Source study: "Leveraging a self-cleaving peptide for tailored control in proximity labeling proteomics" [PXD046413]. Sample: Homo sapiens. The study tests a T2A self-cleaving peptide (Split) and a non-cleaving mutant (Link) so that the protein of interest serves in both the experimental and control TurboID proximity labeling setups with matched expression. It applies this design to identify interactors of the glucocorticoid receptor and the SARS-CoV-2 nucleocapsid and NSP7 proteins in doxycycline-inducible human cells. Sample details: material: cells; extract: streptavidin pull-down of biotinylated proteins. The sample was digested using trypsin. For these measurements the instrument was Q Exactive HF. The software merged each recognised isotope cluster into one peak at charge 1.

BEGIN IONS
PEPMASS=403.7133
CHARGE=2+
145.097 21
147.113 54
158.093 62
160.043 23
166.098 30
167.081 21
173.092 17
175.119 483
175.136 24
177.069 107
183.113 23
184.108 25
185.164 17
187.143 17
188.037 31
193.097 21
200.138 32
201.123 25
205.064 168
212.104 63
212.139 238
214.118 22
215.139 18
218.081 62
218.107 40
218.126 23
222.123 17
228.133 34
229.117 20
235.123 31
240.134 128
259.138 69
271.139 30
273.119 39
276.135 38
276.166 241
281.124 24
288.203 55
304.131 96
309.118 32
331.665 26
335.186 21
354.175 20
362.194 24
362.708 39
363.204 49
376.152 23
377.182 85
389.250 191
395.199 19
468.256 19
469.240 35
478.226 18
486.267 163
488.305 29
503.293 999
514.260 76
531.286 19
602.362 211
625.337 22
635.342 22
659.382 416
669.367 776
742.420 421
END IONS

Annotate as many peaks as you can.
y1 +R 175.119 | y2 +T 276.166 | y3 +L 389.250 | y4 +N 503.293 | y5 +V 602.362 | y6 +G 659.382 | b2 +M[Oxidation]G 205.064 | b3 +V 304.131 | y1-17 158.093 | y2-17 259.138 | y4-17 486.267 | b3-64 240.134 | b4-64 354.175 | a2 177.069 | a3 276.135 | parent-17(2+) 395.199 | internal LT-28 187.143 | internal NL-28 200.138 | internal VN 214.118 | internal LT 215.139 | internal NL 228.133 | internal GVN 271.139

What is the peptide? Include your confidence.
M[Oxidation]GVNLTR
Confidence: very high, 99%